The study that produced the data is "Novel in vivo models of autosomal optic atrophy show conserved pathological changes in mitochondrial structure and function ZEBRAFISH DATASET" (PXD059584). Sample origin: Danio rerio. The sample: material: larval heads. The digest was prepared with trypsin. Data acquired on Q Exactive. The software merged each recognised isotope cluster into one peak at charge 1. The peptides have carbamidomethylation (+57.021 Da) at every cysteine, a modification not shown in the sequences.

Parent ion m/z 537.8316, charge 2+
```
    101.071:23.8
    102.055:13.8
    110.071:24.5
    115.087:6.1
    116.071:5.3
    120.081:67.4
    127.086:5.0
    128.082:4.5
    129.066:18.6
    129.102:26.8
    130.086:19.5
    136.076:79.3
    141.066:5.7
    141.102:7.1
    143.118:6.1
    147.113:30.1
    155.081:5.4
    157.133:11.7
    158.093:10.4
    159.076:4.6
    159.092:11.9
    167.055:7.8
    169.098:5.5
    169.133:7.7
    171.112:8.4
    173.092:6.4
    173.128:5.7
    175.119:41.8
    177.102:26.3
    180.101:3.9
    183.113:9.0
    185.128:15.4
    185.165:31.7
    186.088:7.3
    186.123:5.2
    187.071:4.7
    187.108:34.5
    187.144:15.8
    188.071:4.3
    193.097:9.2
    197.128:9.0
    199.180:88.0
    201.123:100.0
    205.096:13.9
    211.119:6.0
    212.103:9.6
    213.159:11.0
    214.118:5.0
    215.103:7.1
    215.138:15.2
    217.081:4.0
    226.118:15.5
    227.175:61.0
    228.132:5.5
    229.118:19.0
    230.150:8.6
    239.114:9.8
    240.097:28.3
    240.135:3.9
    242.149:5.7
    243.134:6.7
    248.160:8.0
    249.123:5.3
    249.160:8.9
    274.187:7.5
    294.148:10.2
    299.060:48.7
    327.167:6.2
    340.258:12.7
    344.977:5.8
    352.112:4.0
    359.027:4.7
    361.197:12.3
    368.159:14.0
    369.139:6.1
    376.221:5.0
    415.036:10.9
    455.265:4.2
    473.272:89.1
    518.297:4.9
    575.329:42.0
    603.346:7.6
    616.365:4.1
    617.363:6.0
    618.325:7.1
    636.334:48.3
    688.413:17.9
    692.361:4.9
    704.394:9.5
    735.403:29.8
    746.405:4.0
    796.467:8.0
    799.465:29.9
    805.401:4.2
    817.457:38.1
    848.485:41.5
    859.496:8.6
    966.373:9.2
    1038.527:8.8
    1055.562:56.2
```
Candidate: LLLVYPQTK
Conf.: 99%
Formula: C52H87N11O13 | Calculated mass: 1073.6485 Da | Mass error: +0.2 ppm | Matched intensity: 34% | Bond coverage: 7 of 8 | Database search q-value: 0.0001 | Species: Danio rerio | Neutral mass: 1073.649 Da | Residues whose order the peaks leave open: none
Identified fragments:
m/z 147.113: y1
m/z 248.160: y2
m/z 376.221: y3
m/z 473.272: y4
m/z 636.334: y5
m/z 735.403: y6
m/z 848.485: y7
m/z 227.175: b2
m/z 340.258: b3
m/z 129.102: y1-H2O
m/z 130.086: y1-NH3
m/z 230.150: y2-H2O
m/z 455.265: y4-H2O
m/z 228.132: y4-H2O++
m/z 618.325: y5-H2O
m/z 199.180: a2
m/z 327.167: int(PQT)
m/z 101.071: immonium Q
m/z 136.076: immonium Y